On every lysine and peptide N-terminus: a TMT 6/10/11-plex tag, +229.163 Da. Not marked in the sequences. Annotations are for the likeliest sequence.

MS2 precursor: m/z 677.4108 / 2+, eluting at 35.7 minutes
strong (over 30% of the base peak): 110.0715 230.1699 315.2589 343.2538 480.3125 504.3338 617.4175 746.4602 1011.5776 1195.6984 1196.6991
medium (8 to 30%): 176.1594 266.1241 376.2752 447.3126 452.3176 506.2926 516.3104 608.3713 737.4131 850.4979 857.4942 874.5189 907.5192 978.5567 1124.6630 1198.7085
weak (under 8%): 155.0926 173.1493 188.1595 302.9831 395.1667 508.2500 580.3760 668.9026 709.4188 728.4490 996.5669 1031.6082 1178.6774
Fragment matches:
376.2752  y(1)
447.3126  y(2)
504.3338  y(3)
617.4175  y(4)
746.4602  y(5)
874.5189  y(6)
1011.5776  y(7)
506.2926  y(7)(2+)
343.2538  b(1)
480.3125  b(2)
608.3713  b(3)
737.4131  b(4)
850.4979  b(5)
907.5192  b(6)
978.5567  b(7)
728.4490  y(5)-18
857.4942  y(6)-17
315.2589  a(1)
452.3176  a(2)
580.3760  a(3)
709.4188  a(4)
668.9026  parent-17(2+)
266.1241  internal-HQ
395.1667  internal-HQE
508.2500  internal-HQEL
110.0715  imm(H)
230.1699  cleaved tag
Leading candidate: LHQELGAK [99%]
Modifications: only the fixed ones; Mass error: -8.2 ppm; Explained intensity: 78%; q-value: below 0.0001; Protein's organism: Equus caballus; Order not shown by the fragments: none

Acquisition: Sample from Equus caballus. The study asks which molecular changes drive myofibrillar myopathy (MFM) in Warmblood horses. Gluteus medius biopsies from 5 MFM and 4 control Warmblood horses were profiled by TMT10 quantitative proteomics alongside a separate mRNA-seq dataset. Snap-frozen gluteal muscle in RIPA buffer; FASP trypsin digest; C18 desalting; TMT10 labelling, pooled; OFFGEL fractionation into 12 fractions; EASY-nLC 1200 C18 nano-LC; Q Exactive HF-X, top 20 HCD. Experimental condition: strain: Warmblood; material: gluteus medius muscle; mixed groups: myofibrillar myopathy and control horses in one TMT10 set; extract: RIPA buffer protein extract, tryptic peptides. The proteins underwent trypsin digestion.